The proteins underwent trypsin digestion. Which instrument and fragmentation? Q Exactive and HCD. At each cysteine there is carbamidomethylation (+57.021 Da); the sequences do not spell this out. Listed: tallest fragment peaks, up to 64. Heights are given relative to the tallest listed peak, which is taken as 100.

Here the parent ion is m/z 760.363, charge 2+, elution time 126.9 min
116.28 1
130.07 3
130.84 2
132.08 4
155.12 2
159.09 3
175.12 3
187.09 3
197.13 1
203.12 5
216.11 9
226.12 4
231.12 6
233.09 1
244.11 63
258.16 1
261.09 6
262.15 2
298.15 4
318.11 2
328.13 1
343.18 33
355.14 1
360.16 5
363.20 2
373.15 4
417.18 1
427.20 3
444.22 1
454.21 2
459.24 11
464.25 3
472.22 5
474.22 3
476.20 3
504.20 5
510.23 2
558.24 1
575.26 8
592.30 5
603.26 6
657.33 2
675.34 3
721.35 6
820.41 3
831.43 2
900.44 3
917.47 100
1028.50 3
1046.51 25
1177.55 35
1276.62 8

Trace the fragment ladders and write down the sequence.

Precursor (2+) at m/z 760.363: neutral mass 1518.711 Da.

Start at 19.018 (water plus a proton) and follow the y series from the C-terminus:
y1 175.12: +156.10 = R
y2 262.15: +87.03 = S
y3 363.20: +101.05 = T
y4 464.25: +101.05 = T
y5 592.30: +128.05 = Q
y6 721.35: +129.05 = E
y7 820.41: +99.06 = V
y8 917.47: +97.06 = P
y9 1046.51: +129.04 = E
y10 1177.55: +131.04 = M
y11 1276.62: +99.07 = V
Last y ion to MH+: 243.10 = tentatively D + Q, or E + N, or G + W, order unknown

Take a proton (1.007) as the start and read the b series from the N-terminus:
b2 244.11: +243.10 = tentatively D + K, or D + Q, or E + N, or G + W, order unknown
b3 343.18: +99.07 = V
b4 474.22: +131.04 = M
b5 603.26: +129.04 = E

The steps fix [243.10 Da]VMEPVEQTTSR, where a mass stands for residues that they leave open.

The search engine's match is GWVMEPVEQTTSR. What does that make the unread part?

243.10: GW, 243.101 by calculation
Its calculated mass is 1518.714 Da, and the precursor gives 1518.711.

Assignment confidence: confident
Peak labels: y8 at 917.47, b2 at 244.11, y10 at 1177.55, b3 at 343.18, y9 at 1046.51, y8^2+ at 459.24, a2 at 216.11, y11 at 1276.62, a5 at 575.26, b5 at 603.26, int ME at 261.09, int VM at 231.12, y6 at 721.35, y5 at 592.30, int VM-CO at 203.12, int VME at 360.16, b4 at 474.22, imm W at 159.09, y7 at 820.41, y4 at 464.25, y8-NH3 at 900.44, y9-H2O at 1028.50, y1 at 175.12, y3 at 363.20, y2 at 262.15, int ME-CO at 233.09, int PV at 197.13